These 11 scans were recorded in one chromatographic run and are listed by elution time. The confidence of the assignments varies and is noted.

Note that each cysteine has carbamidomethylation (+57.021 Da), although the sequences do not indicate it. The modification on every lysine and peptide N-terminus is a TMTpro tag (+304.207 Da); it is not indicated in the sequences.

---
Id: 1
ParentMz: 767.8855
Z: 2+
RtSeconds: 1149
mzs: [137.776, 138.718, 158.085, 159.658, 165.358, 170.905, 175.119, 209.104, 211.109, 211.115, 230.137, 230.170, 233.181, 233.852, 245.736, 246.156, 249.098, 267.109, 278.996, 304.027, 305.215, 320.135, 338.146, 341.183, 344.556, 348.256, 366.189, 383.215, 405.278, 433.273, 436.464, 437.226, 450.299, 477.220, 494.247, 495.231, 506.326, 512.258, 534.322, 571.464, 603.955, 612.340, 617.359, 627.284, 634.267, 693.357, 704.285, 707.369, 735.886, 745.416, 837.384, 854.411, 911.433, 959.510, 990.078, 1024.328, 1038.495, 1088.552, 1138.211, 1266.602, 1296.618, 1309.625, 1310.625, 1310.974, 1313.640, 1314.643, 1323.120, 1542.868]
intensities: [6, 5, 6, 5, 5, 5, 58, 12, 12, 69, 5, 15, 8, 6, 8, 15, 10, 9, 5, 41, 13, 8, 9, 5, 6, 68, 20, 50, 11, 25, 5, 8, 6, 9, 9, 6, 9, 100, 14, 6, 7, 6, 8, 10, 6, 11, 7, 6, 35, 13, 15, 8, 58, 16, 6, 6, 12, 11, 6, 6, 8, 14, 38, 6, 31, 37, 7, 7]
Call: QTM[+15.9949]QVDEHAR
Estimated probability: 0.99
Chemical formula: C56[13C]7H104N18[15N]2O22S
Explained intensity: 44%
Bond coverage: 8 of 9
Protein's organism: Rattus norvegicus
Explained peaks: 512.258 is y4, 175.119 is y1, 383.215 is y3, 735.886 is precursor-CH4SO++, 433.273 is b1, 366.189 is y3-NH3, 959.510 is b6-CH4SO, 837.384 is y7-NH3, 246.156 is y2, 534.322 is b2, 745.416 is b4-CH4SO, 305.215 is tag ion, 1038.495 is y9-CH4SO, 405.278 is a1, 1088.552 is b7-CH4SO, 627.284 is y5, 338.146 is internal EHA, 494.247 is y4-H2O, 506.326 is a2, 854.411 is y7, 320.135 is internal EHA-H2O, 617.359 is b3-CH4SO, 495.231 is y4-NH3

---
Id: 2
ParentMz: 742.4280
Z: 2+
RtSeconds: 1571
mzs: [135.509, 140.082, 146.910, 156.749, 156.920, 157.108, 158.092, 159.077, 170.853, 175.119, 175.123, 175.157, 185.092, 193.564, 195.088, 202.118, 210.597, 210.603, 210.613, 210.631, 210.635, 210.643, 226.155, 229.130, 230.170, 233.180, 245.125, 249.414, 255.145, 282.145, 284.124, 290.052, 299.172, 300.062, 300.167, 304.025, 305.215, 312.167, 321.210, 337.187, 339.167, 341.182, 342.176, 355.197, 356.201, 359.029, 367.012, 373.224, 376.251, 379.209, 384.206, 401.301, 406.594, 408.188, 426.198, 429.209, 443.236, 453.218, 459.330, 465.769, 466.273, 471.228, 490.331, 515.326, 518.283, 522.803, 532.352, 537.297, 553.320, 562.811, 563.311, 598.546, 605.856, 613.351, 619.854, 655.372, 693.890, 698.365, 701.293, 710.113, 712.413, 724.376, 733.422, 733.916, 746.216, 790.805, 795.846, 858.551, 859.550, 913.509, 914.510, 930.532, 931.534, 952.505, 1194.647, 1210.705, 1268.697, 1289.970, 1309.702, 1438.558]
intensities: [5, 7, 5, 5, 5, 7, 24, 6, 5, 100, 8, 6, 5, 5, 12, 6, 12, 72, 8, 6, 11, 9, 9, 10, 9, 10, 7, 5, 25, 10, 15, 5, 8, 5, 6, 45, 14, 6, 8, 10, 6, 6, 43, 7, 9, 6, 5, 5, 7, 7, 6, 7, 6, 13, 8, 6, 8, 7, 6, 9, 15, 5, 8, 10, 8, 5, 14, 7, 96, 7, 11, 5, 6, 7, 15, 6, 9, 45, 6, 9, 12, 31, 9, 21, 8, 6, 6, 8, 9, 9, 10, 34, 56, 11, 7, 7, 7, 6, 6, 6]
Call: ARPSVDHGLAR at M+1
Estimated probability: 0.99
Chemical formula: C57[13C]7H108N20[15N]2O18
Explained intensity: 35%
Bond coverage: 5 of 10
Explained peaks: 175.119 is y1, 553.320 is y5, 931.534 is b6 iso1, 930.532 is b6, 158.092 is y1-NH3, 466.273 is b6++ iso1, 305.215 is tag ion, 532.352 is b2, 563.311 is b8++ iso1, 515.326 is b2-NH3, 229.130 is y2-NH3, 914.510 is b6-NH3 iso1, 465.769 is b6++, 913.509 is b6-NH3, 562.811 is b8++, 157.108 is y1-H2O, 379.209 is internal HGLA, 376.251 is b1

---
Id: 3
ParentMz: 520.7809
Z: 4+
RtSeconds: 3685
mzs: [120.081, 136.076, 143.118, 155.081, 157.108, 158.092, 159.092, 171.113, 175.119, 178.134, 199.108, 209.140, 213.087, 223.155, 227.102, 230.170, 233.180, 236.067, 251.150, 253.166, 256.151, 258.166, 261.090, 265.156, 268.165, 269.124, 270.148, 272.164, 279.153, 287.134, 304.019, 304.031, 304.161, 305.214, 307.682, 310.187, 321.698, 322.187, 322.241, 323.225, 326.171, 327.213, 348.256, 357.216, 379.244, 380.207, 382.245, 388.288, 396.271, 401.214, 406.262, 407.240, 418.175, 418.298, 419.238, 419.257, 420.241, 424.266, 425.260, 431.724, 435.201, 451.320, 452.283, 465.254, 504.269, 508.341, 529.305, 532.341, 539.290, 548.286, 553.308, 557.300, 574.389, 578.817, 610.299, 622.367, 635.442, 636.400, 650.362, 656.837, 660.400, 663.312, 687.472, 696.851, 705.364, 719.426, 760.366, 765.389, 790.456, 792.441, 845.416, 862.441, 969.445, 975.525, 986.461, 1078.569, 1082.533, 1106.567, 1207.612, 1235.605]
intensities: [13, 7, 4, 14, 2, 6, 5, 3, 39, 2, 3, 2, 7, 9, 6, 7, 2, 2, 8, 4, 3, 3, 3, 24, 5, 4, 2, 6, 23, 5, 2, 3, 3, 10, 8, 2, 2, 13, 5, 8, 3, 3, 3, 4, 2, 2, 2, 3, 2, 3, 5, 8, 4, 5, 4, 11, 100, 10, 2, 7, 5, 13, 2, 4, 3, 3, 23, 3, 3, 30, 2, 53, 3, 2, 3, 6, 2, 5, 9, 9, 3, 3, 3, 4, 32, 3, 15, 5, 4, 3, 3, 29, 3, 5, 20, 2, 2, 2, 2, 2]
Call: DHLPGLRPEPDIMER at M+1
Estimated probability: 0.99
Chemical formula: C84[13C]7H148N24[15N]2O27S
Explained intensity: 61%
Bond coverage: 11 of 14
Protein's organism: Rattus norvegicus
Explained peaks: 420.241 is b1, 557.300 is b2, 175.119 is y1, 705.364 is y12++, 548.286 is y4, 279.153 is b2++, 529.305 is a2, 986.461 is y8, 760.366 is y6, 155.081 is internal PG, 424.266 is internal PGLR, 305.214 is tag ion, 223.155 is internal HL-CO, 650.362 is internal PGLRPE, 656.837 is y11++, 251.150 is internal HL, 213.087 is internal PD, 227.102 is internal PE, 158.092 is y1-NH3, 287.134 is y2-NH3, 268.165 is internal LPG, 435.201 is y3, 418.175 is y3-NH3, 696.851 is y12-NH3++, 143.118 is internal GL-CO, 171.113 is internal GL, 261.090 is internal ME, 326.171 is internal PDI, 663.312 is y5, 304.161 is y2, 539.290 is b2-H2O, 327.213 is internal GLR, 199.108 is internal PE-CO, 157.108 is y1-H2O, 270.148 is b2-H2O++

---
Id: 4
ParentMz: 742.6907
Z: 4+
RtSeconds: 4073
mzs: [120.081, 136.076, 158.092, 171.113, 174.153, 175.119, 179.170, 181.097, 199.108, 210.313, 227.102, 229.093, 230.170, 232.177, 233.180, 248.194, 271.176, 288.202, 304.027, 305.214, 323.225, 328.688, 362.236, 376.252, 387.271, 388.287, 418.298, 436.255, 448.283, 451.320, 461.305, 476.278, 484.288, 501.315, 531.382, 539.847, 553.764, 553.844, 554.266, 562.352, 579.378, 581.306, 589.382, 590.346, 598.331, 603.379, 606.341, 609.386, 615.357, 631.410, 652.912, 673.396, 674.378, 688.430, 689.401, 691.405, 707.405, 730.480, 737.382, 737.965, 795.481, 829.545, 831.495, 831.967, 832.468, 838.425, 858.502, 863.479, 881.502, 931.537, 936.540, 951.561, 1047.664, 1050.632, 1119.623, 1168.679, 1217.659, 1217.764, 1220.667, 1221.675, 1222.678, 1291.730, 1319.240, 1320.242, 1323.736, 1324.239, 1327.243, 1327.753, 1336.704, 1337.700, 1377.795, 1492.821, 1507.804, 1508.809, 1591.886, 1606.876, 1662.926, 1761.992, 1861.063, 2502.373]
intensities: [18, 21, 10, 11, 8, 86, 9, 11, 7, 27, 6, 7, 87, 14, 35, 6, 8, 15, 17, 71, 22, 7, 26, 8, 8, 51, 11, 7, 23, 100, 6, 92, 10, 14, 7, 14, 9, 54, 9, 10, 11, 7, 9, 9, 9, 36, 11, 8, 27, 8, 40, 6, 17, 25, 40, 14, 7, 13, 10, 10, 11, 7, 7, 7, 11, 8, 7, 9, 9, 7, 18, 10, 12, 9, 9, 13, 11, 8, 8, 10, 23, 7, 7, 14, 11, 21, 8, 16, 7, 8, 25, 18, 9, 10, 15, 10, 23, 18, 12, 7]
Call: GNPTKVVAVDCGIKNNVIR at M+1
Estimated probability: 0.99
Chemical formula: C111[13C]21H227N31[15N]6O36S
Explained intensity: 49%
Bond coverage: 16 of 18
Protein's organism: Rattus norvegicus
Explained peaks: 476.278 is b2, 175.119 is y1, 305.214 is tag ion, 553.844 is b5++, 652.912 is b7++, 689.401 is y9++, 603.379 is b6++, 615.357 is y5, 362.236 is b1, 1377.795 is y9, 688.430 is b8++, 1662.926 is y12, 448.283 is a2, 1761.992 is y13, 1492.821 is y10, 674.378 is b4, 1591.886 is y11, 288.202 is y2, 501.315 is y4, 730.480 is internal PTKV, 1861.063 is y14, 1047.664 is y6, 181.097 is internal PT-H2O, 171.113 is internal VA, 795.481 is b10++, 832.468 is y12++ iso1, 158.092 is y1-NH3, 484.288 is y4-NH3, 737.965 is b9++, 881.502 is y13++, 598.331 is y5-NH3, 387.271 is y3, 631.410 is internal PTK, 609.386 is y8++, 271.176 is y2-NH3, 1217.764 is y8, 199.108 is internal PT, 829.545 is internal PTKVV, 831.967 is y12++, 229.093 is internal NN

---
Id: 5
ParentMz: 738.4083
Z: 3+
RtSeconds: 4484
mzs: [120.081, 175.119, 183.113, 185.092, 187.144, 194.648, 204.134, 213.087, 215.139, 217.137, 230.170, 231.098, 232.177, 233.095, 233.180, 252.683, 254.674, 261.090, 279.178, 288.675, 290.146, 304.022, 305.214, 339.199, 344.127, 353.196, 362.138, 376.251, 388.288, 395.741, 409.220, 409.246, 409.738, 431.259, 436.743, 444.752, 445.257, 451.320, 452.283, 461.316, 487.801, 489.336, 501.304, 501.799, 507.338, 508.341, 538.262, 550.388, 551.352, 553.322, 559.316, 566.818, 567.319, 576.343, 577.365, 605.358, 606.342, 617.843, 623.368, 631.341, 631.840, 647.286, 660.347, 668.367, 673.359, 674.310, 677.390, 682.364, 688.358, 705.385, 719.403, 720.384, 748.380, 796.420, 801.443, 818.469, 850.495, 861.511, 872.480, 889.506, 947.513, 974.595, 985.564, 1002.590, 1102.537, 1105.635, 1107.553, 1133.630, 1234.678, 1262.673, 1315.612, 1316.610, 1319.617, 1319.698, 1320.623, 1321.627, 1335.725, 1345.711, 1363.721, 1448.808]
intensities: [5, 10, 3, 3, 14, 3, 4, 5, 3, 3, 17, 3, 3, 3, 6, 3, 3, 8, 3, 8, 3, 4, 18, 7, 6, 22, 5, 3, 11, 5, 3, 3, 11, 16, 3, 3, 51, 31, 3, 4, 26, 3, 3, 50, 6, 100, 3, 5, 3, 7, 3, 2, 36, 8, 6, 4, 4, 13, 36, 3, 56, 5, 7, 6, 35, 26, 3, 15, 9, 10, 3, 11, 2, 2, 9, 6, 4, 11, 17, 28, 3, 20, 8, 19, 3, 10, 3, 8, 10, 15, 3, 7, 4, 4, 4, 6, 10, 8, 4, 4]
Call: RDEIAIMETINN[+0.9840]GK
Estimated probability: 0.99
Chemical formula: C82[13C]14H163N21[15N]4O31S
Explained intensity: 73%
Bond coverage: 12 of 13
Protein's organism: Rattus norvegicus
Explained peaks: 508.341 is y2, 631.840 is b8++, 445.257 is b5++, 501.799 is b6++, 623.368 is y3, 567.319 is b7++, 673.359 is b9-H2O++, 451.320 is y1, 889.506 is b5, 353.196 is b3++, 974.595 is a6, 1002.590 is b6, 305.214 is tag ion, 872.480 is b5-NH3, 1262.673 is b8, 682.364 is b9++, 187.144 is internal TI-CO, 861.511 is a5, 720.384 is y4-NH3, 409.738 is b4++, 1234.678 is a8, 1105.635 is a7, 705.385 is b3, 1335.725 is a9, 688.358 is b3-NH3, 801.443 is b4-NH3, 576.343 is b2, 261.090 is internal ME, 288.675 is b2++, 985.564 is b6-NH3, 1133.630 is b7, 1345.711 is b9-H2O, 344.127 is internal MET-H2O, 818.469 is b4, 213.087 is internal ET-H2O, 362.138 is internal MET, 1363.721 is b9, 850.495 is y5, 606.342 is y3-NH3, 605.358 is y3-H2O, 461.316 is b1, 677.390 is a3, 233.095 is internal ME-CO, 215.139 is internal TI, 719.403 is y4-H2O, 436.743 is b5-NH3++, 231.098 is internal ET, 559.316 is b2-NH3, 254.674 is y2++

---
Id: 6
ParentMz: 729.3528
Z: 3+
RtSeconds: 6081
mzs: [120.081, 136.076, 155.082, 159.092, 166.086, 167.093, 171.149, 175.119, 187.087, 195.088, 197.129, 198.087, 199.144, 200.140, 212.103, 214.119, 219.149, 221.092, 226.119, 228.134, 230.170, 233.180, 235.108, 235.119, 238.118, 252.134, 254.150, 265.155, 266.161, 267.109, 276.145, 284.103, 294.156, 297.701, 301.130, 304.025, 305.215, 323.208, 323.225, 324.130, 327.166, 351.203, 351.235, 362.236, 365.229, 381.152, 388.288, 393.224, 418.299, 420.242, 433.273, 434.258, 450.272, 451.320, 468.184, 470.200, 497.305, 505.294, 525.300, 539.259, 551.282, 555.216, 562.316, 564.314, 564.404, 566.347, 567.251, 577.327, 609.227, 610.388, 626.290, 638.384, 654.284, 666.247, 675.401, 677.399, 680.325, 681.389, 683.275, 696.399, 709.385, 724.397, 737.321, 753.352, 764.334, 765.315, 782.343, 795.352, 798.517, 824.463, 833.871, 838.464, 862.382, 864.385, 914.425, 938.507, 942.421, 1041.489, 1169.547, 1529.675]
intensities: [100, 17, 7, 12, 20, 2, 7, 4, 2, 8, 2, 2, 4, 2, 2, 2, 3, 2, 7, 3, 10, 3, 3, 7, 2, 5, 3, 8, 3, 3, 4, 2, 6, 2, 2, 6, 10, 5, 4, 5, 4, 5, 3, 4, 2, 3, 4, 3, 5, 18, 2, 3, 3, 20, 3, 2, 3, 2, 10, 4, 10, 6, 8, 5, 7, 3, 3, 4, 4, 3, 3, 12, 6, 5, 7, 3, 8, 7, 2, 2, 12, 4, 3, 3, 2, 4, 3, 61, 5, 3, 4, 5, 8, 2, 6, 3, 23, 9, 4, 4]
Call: DMEDFVQSSGEHGVVVF
Estimated probability: 0.99
Chemical formula: C90[13C]7H145N21[15N]2O32S
Explained intensity: 50%
Bond coverage: 12 of 16
Explained peaks: 120.081 is immonium F, 795.352 is b4, 942.421 is b5, 166.086 is y1, 420.242 is b1, 551.282 is b2, 305.215 is tag ion, 1041.489 is b6, 195.088 is internal HG, 265.155 is y2, 680.325 is b3, 862.382 is b13++, 171.149 is internal VV-CO, 914.425 is a5, 294.156 is internal HGV, 324.130 is internal GEH, 833.871 is b12++, 1169.547 is b7, 199.144 is internal VV, 1529.675 is b11, 381.152 is internal GEHG, 228.134 is internal VQ, 393.224 is internal HGVV, 267.109 is internal EH, 167.093 is internal HG-CO, 200.140 is internal VQ-CO

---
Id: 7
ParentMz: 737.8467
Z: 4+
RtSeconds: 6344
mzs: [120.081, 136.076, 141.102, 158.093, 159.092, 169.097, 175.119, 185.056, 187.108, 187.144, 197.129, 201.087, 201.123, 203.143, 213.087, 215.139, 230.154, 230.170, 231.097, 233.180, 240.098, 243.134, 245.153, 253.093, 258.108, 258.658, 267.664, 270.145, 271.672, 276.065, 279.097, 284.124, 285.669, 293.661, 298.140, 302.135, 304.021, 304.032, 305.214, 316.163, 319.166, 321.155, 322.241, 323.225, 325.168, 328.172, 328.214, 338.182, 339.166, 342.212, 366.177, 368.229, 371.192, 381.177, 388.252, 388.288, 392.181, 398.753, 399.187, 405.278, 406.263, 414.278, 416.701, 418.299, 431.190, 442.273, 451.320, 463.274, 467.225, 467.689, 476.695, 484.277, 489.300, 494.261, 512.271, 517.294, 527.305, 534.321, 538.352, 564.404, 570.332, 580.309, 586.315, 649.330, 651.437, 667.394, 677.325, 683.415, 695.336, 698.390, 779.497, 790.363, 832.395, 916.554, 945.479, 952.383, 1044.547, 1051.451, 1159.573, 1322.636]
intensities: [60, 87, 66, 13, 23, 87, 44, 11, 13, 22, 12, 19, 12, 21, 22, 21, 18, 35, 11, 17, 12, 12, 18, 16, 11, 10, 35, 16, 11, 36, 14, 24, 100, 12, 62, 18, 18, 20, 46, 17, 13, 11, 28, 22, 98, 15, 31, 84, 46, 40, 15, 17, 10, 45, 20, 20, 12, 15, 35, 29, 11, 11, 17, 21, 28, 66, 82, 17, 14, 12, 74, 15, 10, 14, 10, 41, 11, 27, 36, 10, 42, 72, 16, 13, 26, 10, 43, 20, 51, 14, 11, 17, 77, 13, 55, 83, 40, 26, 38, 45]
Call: M[+15.9949]ECCDVPAETLYDVLHDIEYR
Estimated probability: 0.90
Chemical formula: C120[13C]7H195N29[15N]2O43S3
Explained intensity: 37%
Bond coverage: 10 of 20
Protein's organism: Rattus norvegicus
Explained peaks: 136.076 is immonium Y, 338.182 is y2, 952.383 is b5-CH4SO, 832.395 is y6, 580.309 is y4, 298.140 is internal PAE, 945.479 is y7, 695.336 is y5, 305.214 is tag ion, 339.166 is y5-H2O++, 1322.636 is y10, 175.119 is y1, 677.325 is y5-H2O, 517.294 is b2-CH4SO, 1044.547 is y8, 1159.573 is y9, 399.187 is internal PAET, 1051.451 is b6-CH4SO, 284.124 is internal AET-H2O, 302.135 is internal AET, 416.701 is y6++, 366.177 is internal LHD, 467.225 is y3, 158.093 is y1-NH3, 392.181 is internal LYD, 321.155 is y2-NH3, 512.271 is internal PAETL

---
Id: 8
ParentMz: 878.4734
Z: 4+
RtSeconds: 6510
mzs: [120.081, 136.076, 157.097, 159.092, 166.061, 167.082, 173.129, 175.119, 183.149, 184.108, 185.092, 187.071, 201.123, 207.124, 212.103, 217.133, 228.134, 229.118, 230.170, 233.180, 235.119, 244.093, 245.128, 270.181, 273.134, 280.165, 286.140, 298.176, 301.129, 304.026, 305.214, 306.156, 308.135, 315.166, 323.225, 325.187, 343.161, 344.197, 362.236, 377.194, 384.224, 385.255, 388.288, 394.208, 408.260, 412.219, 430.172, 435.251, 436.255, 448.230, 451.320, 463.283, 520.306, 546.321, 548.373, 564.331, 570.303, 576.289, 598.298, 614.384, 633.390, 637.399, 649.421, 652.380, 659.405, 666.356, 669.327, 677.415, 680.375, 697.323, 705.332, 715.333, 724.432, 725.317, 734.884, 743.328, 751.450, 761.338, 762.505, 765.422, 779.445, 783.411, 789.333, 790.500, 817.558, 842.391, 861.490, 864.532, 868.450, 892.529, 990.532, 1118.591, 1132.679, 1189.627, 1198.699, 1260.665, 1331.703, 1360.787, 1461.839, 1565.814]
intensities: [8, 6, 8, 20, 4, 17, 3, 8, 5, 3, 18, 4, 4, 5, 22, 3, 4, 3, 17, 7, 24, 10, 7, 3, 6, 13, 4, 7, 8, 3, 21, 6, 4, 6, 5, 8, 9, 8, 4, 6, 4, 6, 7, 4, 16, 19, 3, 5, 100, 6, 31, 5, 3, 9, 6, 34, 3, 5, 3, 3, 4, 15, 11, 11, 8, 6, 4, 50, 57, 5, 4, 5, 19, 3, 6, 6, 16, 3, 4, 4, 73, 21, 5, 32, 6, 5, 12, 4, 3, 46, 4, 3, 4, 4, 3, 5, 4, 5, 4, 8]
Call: MPFVIPSINWGGEVIPHAAAQEHSWK at M+1
Estimated probability: 0.99
Chemical formula: C151[13C]14H247N37[15N]4O41S
Explained intensity: 67%
Bond coverage: 15 of 25
Protein's organism: Rattus norvegicus
Explained peaks: 436.255 is b1, 779.445 is b4, 680.375 is b3, 892.529 is b5, 451.320 is y1, 235.119 is internal PH, 783.411 is y11++, 305.214 is tag ion, 159.092 is immonium W, 724.432 is y3, 412.219 is internal PSIN, 185.092 is internal PS, 167.082 is internal PS-H2O, 408.260 is a1, 751.450 is a4, 637.399 is y2, 280.165 is internal IPS-H2O, 861.490 is y4, 652.380 is a3, 244.093 is internal GGE, 343.161 is internal GGEV, 120.081 is immonium F, 157.097 is internal PS-CO, 301.129 is internal NW, 344.197 is internal PFV, 1565.814 is y11, 298.176 is internal IPS, 245.128 is internal PF, 315.166 is internal SIN, 734.884 is y10++, 273.134 is internal NW-CO, 448.230 is internal PHAAA, 377.194 is internal PHAA, 666.356 is y9++, 306.156 is internal PHA, 207.124 is internal PH-CO, 1260.665 is y8, 576.289 is internal PHAAAQ, 990.532 is y5, 228.134 is internal IN, 864.532 is a5, 1331.703 is y9, 1189.627 is y7, 201.123 is internal SI, 187.071 is internal GE, 286.140 is internal GEV, 1118.591 is y6, 430.172 is internal WGGE, 598.298 is internal PSINW, 217.133 is internal PF-CO, 173.129 is internal SI-CO, 229.118 is internal EV

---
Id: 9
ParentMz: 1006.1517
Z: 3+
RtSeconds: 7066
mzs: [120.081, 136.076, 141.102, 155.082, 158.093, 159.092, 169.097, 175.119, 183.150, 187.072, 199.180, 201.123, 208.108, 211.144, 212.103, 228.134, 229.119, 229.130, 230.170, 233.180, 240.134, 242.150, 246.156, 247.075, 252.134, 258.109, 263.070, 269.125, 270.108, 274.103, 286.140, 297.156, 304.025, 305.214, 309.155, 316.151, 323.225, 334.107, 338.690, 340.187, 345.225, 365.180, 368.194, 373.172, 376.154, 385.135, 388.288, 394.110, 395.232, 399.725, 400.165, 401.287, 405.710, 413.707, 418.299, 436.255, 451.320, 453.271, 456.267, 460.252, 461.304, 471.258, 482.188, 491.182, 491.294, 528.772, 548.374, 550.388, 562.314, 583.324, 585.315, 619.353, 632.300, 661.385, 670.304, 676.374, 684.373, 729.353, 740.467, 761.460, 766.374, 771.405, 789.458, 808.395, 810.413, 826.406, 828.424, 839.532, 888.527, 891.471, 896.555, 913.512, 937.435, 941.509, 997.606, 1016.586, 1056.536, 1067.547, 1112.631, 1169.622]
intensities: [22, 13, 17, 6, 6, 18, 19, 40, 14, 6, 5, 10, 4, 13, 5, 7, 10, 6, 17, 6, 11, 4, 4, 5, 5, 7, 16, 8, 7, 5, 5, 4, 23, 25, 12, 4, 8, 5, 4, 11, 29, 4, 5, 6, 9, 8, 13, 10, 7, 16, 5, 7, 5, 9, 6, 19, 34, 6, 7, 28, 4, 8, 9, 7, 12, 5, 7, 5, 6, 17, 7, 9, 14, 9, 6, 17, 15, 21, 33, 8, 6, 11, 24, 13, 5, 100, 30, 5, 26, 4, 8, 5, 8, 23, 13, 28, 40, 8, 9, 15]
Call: MFTSGIDLMDM[+15.9949]ASDILQPPGDDVAR at M+1
Estimated probability: 0.55
Alternative assignments: MFTSGIDLM[+15.9949]DMASDILQPPGDDVAR at M+1 0.40
Protein's organism: Rattus norvegicus
Explained peaks, assuming the first: 826.406 is y8, 1056.536 is b7, 175.119 is y1, 828.424 is b5, 345.225 is y3, 460.252 is y4, 305.214 is tag ion, 941.509 is b6, 120.081 is immonium F, 729.353 is y7, 436.255 is b1, 583.324 is b2, 1169.622 is b8, 684.373 is b3, 632.300 is y6, 808.395 is y8-H2O, 771.405 is b4, 394.110 is internal MDM[+15.9949], 482.188 is internal PPGDD, 413.707 is y8++, 385.135 is internal PGDD, 1067.547 is y10, 937.435 is y9-NH3, 270.108 is internal PGD, 158.093 is y1-NH3, 373.172 is internal SGID, 229.130 is y2-NH3, 274.103 is internal ASD, 810.413 is b5-H2O, 913.512 is a6, 252.134 is internal PPG, 286.140 is internal GID, 334.107 is internal DM[+15.9949]A, 365.180 is y7++, 246.156 is y2, 316.151 is internal SDI

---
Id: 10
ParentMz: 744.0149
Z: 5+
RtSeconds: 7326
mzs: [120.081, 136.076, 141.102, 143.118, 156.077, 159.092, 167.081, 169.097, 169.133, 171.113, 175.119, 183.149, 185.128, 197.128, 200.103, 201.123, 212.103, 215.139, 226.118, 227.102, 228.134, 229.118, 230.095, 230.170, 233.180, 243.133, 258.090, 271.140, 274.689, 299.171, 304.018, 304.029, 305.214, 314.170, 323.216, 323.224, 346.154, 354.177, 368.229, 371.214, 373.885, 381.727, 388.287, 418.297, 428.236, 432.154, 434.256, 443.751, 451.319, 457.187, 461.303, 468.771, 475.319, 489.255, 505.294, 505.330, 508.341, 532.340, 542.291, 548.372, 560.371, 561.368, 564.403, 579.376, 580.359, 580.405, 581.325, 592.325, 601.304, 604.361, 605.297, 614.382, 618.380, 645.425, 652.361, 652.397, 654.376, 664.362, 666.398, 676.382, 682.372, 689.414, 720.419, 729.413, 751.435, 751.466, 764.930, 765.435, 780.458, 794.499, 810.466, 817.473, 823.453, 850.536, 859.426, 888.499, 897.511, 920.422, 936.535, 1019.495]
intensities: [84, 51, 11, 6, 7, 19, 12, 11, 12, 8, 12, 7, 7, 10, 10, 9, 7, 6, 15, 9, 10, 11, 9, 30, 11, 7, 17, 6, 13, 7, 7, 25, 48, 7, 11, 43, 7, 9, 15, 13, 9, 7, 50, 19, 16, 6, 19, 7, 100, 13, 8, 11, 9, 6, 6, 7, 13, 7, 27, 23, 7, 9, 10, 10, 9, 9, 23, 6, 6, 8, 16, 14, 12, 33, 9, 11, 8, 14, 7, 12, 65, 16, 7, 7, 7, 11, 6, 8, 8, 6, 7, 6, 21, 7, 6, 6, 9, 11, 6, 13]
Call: EFTPCAQAAFQKVVAGVASALAHKYH at M+2
Estimated probability: 0.90
Chemical formula: C151[13C]21H268N38[15N]6O44S
Explained intensity: 27%
Bond coverage: 8 of 25
Explained peaks: 120.081 is immonium F, 682.372 is b3, 136.076 is immonium Y, 305.214 is tag ion, 581.325 is b2, 434.256 is b1, 664.362 is b3-H2O, 457.187 is internal PCAQ, 228.134 is internal VAG, 765.435 is y12++ iso1, 654.376 is a3, 156.077 is y1, 751.435 is y3, 729.413 is y11++, 299.171 is internal AGVA, 888.499 is y4, 764.930 is y12++, 271.140 is internal AQA

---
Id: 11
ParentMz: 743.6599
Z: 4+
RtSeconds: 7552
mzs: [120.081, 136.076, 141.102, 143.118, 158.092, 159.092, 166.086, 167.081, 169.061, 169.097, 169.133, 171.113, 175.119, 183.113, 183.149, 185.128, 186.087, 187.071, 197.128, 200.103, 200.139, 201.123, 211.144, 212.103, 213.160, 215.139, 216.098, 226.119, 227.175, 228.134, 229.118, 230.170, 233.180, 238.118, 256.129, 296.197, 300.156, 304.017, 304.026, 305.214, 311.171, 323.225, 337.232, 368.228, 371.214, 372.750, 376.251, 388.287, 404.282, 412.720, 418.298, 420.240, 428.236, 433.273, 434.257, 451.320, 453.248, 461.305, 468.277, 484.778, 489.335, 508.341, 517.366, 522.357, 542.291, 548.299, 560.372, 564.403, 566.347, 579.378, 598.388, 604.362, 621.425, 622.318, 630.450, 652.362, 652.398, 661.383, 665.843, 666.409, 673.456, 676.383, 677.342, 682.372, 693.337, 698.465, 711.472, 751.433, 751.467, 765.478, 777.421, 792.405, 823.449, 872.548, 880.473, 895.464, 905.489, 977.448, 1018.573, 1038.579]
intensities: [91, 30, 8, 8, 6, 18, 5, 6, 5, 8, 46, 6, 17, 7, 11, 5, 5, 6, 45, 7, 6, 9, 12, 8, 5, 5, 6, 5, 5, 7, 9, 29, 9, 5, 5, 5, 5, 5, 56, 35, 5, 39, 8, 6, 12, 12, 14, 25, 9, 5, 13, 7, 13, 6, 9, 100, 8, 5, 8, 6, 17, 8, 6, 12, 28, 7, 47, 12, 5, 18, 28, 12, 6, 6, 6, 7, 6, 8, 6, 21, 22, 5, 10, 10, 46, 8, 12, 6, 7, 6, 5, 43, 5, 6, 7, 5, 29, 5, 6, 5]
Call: ESGDVLLSGADIFAELGEVVSGAK
Estimated probability: 0.90
Chemical formula: C119[13C]14H217N27[15N]4O44
Explained intensity: 31%
Bond coverage: 10 of 23
Protein's organism: Rattus norvegicus
Explained peaks: 451.320 is y1, 120.081 is immonium F, 693.337 is b4, 792.405 is b5, 305.214 is tag ion, 905.489 is b6, 666.409 is y4, 579.378 is y3, 522.357 is y2, 434.257 is b1, 216.098 is internal SGA, 765.478 is y5, 1018.573 is b7, 300.156 is internal ADI

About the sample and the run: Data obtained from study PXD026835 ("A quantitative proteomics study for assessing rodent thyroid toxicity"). The sample under study is from Rattus norvegicus. Male Wistar rats were fed the direct thyroid toxicant propylthiouracil or the indirect toxicant phenytoin at two doses for 2 or 4 weeks, or 4 weeks plus 2 weeks recovery, with vehicle-diet controls, to study thyroid toxicity by multi-omics. Liver and thyroid proteomes were measured in TMTpro 16-plex mixes, each combining treatment groups, controls and a pooled reference. The runs here are the two fractions of one liver TMT mix. Tissue lysed in RIPA buffer with inhibitors; SP3 digestion with trypsin; TMTpro 16-plex labelling; two fractions; nano-LC (UltiMate 3000, NanoMate ESI) on Q Exactive HF, top-15 data-dependent acquisition. Sample details: strain: Wistar (RjHan:WI), male; material: liver; fraction: 2. Proteins were digested with trypsin. Data were collected with HCD fragmentation on Q Exactive HF.